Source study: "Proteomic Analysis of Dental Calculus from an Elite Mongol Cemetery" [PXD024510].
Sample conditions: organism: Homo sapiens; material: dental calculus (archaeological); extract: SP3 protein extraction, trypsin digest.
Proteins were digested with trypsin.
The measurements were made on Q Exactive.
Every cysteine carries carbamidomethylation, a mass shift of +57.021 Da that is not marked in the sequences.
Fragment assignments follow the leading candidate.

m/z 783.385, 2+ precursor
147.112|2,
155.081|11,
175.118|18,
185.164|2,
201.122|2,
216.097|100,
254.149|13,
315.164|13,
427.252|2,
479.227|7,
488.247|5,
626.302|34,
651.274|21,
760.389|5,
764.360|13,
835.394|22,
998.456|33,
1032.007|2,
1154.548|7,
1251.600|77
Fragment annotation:
147.112  y1
155.081  int PG
201.122  y2-NH3
216.097  b2
254.149  int VPG
315.164  b3
479.227  y4
488.247  int PGVYA
626.302  y12++
651.274  y6
764.360  y7
835.394  y8
998.456  y9
1154.548  y11
1251.600  y12
Top hit: TNVPGVYAIGDCTAK (0.99)
Mods: only the fixed ones
Intensity explained: 92%
Backbone bonds with an ion: 9 of 14
Measured neutral mass: 1564.755 Da